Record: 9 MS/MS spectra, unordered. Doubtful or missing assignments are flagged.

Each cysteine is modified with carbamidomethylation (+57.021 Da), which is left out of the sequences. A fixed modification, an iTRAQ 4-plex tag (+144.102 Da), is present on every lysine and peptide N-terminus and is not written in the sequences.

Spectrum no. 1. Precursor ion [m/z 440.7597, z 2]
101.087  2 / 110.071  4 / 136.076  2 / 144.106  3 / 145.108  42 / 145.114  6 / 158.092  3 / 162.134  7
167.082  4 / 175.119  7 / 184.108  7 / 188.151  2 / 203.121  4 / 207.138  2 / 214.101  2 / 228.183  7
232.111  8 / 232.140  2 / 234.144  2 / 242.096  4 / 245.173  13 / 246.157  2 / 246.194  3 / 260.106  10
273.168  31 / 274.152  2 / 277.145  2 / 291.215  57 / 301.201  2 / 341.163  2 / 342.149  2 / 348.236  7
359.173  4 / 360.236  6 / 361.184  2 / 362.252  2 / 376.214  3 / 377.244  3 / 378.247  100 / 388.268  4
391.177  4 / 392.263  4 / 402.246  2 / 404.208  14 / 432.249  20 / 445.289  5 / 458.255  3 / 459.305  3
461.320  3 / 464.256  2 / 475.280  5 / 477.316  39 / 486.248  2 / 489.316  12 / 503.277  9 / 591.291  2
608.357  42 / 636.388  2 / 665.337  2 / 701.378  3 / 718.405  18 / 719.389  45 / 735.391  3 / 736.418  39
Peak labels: nothing assigned
Match: unknown

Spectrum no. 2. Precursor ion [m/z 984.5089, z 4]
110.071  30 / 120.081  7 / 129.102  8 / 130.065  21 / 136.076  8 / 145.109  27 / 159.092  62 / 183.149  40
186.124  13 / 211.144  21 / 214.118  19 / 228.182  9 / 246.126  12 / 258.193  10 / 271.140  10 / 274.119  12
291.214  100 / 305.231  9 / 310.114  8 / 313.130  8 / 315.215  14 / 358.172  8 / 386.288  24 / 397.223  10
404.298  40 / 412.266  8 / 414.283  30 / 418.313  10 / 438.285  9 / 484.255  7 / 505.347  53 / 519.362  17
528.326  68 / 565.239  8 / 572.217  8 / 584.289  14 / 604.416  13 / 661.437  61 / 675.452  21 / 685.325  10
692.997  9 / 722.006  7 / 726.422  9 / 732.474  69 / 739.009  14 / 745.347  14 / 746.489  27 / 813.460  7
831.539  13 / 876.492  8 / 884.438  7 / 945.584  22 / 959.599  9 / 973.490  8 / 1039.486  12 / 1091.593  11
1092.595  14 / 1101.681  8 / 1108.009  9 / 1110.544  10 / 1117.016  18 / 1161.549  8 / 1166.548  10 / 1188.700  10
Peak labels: nothing assigned
Match: unidentified

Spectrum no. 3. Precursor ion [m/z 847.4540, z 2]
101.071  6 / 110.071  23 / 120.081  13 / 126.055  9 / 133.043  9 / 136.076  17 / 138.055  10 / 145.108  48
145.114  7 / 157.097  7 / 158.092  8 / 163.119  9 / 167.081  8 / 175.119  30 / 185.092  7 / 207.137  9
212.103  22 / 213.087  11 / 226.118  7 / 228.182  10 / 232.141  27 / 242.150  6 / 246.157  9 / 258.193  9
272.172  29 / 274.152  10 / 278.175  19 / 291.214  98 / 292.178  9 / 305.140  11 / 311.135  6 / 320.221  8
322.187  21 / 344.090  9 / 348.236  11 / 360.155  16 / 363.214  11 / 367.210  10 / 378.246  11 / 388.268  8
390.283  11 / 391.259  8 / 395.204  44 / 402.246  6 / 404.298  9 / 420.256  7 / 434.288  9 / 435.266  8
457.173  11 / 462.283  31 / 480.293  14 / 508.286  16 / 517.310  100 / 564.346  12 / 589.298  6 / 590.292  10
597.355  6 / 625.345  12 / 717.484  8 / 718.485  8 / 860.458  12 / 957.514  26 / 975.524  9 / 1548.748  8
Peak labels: 291.214 [y1+], 420.256 [y2+], 517.310 [y3+], 975.524 [y7+], 232.141 [b1+], 395.204 [b2+], 508.286 [b3+], 402.246 [y2-H2O+], 860.458 [y6-H2O+], 957.514 [y7-H2O+], 367.210 [a2+], 480.293 [a3+], 360.155 [internal PDF], 120.081 [immonium F], 136.076 [immonium Y], 145.108 [tag ion]
Match: SYIPNPDFVPEK, 85%; none of these, 15%
Error: -1.9 ppm | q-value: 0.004 | Residues whose order the peaks leave open: P4-N5, P6-V9

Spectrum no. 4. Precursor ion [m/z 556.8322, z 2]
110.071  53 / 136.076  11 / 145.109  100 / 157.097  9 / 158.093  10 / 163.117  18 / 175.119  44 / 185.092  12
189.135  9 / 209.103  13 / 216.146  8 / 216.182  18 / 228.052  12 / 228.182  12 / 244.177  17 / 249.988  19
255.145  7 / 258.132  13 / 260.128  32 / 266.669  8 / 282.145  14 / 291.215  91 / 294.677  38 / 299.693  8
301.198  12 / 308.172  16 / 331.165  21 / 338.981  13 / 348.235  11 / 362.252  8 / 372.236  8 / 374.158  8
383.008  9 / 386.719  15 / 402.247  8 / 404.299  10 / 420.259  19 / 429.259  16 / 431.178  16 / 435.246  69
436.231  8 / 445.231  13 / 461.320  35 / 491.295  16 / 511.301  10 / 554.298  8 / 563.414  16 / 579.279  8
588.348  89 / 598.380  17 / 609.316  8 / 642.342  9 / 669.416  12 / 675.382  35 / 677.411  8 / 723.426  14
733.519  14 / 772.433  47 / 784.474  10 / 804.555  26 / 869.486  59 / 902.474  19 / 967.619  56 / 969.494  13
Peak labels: 291.215 [y1+], 420.259 [y2+], 491.295 [y3+], 588.348 [y4+], 294.677 [y4++], 675.382 [y5+], 772.433 [y6+], 386.719 [y6++], 869.486 [y7+], 435.246 [y7++], 244.177 [b1+], 402.247 [y2-H2O+], 216.182 [a1+], 282.145 [internal PPS], 579.279 [internal PPSPAE], 145.109 [tag ion]
Match: VPPSPAEK, 98%
Error: +1.6 ppm | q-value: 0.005 | Protein match: Fibrous sheath CABYR-binding protein (Fscb, A1EGX6) | Protein positions: 624-631 | Residues whose order the peaks leave open: none

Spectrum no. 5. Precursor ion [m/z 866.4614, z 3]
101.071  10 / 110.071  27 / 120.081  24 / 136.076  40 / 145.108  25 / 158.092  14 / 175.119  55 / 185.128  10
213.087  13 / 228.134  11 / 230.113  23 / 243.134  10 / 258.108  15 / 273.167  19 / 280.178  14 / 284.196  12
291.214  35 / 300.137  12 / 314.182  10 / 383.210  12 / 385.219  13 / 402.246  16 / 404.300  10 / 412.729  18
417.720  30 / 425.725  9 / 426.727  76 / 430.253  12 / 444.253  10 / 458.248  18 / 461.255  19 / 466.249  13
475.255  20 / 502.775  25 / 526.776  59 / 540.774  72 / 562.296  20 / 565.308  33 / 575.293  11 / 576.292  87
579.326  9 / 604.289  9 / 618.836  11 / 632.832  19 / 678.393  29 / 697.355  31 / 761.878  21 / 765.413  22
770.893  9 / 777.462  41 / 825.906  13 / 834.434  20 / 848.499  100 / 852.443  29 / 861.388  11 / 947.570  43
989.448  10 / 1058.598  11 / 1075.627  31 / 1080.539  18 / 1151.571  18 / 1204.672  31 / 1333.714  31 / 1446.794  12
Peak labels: nothing assigned
Match: none found

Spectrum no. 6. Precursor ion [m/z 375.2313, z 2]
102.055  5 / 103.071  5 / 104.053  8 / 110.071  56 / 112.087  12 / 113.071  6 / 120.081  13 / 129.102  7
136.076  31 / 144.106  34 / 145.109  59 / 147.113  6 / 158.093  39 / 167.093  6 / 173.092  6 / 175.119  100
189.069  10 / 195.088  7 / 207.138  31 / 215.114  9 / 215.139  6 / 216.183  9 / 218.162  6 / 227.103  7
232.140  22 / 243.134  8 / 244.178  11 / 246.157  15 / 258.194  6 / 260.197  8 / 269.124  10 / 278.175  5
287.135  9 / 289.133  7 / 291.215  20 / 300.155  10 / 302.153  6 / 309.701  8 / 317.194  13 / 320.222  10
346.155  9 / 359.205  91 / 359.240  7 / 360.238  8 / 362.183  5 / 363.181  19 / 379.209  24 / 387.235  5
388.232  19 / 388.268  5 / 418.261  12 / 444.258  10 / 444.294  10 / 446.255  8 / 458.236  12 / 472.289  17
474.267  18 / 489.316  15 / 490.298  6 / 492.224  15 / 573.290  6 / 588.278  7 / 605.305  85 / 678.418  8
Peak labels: nothing assigned
Match: unassigned

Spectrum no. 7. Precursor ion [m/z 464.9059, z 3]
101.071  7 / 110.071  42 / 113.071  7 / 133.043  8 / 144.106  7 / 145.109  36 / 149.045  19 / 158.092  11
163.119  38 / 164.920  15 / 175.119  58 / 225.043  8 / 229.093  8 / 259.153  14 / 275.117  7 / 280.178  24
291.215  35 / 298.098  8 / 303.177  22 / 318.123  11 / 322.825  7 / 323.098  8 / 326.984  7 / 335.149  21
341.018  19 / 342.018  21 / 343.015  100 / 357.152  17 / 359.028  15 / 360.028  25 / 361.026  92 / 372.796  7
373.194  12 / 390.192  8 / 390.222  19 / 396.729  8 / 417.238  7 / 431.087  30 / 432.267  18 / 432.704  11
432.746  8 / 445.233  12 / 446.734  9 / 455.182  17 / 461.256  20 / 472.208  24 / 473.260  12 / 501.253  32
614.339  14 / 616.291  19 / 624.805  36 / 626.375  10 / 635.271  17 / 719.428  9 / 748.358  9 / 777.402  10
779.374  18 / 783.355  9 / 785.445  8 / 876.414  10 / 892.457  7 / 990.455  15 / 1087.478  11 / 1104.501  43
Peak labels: nothing assigned
Match: unknown

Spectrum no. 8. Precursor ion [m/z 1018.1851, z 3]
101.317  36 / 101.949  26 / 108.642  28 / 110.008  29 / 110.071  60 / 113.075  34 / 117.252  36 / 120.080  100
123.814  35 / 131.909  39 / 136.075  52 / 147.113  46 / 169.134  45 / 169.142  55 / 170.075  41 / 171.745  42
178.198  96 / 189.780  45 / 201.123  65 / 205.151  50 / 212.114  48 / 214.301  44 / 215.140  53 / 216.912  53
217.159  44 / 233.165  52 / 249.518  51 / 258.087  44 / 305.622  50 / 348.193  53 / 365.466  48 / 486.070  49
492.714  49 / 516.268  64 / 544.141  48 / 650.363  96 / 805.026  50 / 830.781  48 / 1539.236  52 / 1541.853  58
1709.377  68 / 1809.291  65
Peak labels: nothing assigned
Match: no reliable match

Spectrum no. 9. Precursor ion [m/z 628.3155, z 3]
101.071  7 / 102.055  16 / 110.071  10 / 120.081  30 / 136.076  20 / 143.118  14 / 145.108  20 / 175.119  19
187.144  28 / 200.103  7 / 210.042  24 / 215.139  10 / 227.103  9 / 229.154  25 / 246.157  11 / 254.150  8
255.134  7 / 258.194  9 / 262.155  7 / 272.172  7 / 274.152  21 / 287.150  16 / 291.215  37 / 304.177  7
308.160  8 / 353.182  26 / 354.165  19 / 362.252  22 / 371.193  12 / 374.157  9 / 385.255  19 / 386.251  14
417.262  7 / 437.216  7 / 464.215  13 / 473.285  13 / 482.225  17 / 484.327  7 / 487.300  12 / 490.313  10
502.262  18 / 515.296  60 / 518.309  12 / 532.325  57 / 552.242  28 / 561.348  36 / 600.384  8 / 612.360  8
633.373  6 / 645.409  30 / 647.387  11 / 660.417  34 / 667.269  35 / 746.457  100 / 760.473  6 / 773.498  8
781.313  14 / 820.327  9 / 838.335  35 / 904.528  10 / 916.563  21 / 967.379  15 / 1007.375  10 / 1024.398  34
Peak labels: nothing assigned
Match: unknown

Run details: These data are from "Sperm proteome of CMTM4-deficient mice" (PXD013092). Sample: Mus musculus. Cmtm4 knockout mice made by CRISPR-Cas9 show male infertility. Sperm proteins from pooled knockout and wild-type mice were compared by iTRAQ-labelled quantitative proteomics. Sample details: material: sperm; itraq mix: Cmtm4 knockout and wild type. Proteolysis: trypsin. Analysis was carried out on Q Exactive.